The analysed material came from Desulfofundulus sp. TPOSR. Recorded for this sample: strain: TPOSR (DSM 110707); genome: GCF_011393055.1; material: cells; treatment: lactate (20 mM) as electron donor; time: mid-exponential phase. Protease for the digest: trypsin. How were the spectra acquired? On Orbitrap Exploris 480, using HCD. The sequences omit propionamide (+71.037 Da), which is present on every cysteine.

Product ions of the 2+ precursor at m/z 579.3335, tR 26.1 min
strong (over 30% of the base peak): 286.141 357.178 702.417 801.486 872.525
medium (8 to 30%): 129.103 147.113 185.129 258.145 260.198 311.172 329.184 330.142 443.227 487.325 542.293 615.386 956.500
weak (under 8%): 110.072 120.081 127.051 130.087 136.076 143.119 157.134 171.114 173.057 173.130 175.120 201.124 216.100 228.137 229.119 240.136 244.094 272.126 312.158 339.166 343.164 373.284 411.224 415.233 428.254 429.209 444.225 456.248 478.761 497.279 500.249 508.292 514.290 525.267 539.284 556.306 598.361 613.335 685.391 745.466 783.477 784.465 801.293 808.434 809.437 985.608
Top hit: GDLAVSQNILK
Assignment confidence: high
Modified residues: none
Calculated monoisotopic mass: 1156.6452 Da
Precursor neutral mass: 1156.652 Da
Residues the ladder does not order: G1-D2
Assignments:
- y1-H2O, 129.103
- y1-NH3, 130.087
- int. AV-CO, 143.119
- y1, 147.113
- int. LA-CO, 157.134
- int. AV, 171.114
- b2, 173.057
- int. LA, 185.129
- int. DL-CO, 201.124
- int. SQ, 216.100
- int. NI, 228.137
- int. DL, 229.119
- a3, 258.145
- y2, 260.198
- b3, 286.141
- a4, 329.184
- int. SQN, 330.142
- b4-H2O, 339.166
- b4, 357.178
- y3, 373.284
- y8-NH3(2+), 428.254
- int. VSQN, 429.209
- int. SQNI, 443.227
- b5, 456.248
- y4, 487.325
- b6-H2O, 525.267
- y5-NH3, 598.361
- y5, 615.386
- y6-NH3, 685.391
- y6, 702.417
- y7-H2O, 783.477
- y7-NH3, 784.465
- y7, 801.486
- y8, 872.525
- y9, 985.608